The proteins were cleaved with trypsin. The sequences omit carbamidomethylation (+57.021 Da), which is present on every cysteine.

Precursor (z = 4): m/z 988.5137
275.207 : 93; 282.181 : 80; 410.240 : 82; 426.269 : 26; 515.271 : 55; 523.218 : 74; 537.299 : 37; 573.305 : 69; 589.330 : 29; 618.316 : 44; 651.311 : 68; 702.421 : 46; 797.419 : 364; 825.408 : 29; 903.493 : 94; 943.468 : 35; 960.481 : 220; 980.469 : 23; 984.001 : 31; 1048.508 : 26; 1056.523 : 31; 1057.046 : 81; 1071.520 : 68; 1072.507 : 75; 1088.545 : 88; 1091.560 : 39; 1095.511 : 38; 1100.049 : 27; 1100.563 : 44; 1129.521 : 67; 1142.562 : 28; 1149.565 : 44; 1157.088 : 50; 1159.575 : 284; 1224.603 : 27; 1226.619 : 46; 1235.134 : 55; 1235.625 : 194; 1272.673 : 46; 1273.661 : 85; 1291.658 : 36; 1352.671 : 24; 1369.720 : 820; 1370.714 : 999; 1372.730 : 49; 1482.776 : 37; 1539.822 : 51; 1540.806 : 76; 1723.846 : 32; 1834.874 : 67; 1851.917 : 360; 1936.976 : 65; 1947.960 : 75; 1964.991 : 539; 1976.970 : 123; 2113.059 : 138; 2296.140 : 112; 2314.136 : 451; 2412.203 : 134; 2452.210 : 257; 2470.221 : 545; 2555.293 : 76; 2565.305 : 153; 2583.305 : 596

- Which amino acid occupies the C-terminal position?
  Lysine (K)

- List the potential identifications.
  KPTVYLSNPTWANHNQIFSNVGLPIAQYPYFDKK
Reliability: 0.99
Lower-ranked matches: n/a

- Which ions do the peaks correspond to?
  275.207 (y2), 282.181 (internal PIA), 410.240 (internal PIAQ), 426.269 (b4), 523.218 (internal PYFD), 537.299 (y4), 573.305 (internal PIAQY), 589.330 (b5), 651.311 (internal PYFDK), 702.421 (b6), 797.419 (y6), 903.493 (b8), 943.468 (y7-17), 960.481 (y7), 984.001 (parent-18^4+), 1056.523 (b18^2+), 1071.520 (y8-17), 1088.545 (y8), 1091.560 (b19-17^2+), 1100.049 (b19^2+), 1142.562 (y9-17), 1157.088 (b20^2+), 1159.575 (y9), 1226.619 (b22-17^2+), 1235.134 (b22^2+), 1272.673 (y10), 1291.658 (b23^2+), 1352.671 (y11-17), 1369.720 (y11), 1370.714 (y11 M+1), 1482.776 (y12), 1539.822 (y13), 1723.846 (b15), 1834.874 (b16-17), 1851.917 (b16), 1947.960 (b17-17), 1964.991 (b17), 2296.140 (b20-17), 2412.203 (b21), 2452.210 (b22-17), 2565.305 (b23-17)

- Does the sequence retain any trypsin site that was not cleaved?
  1, namely after K33.

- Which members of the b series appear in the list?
  b4, b5, b6, b8, b15, b16, b17, b18, b19, b20, b21, b22 and b23.

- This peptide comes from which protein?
  Aspartate aminotransferase (SMACR_01203, A0A8S8ZXZ0), residues 196 to 229.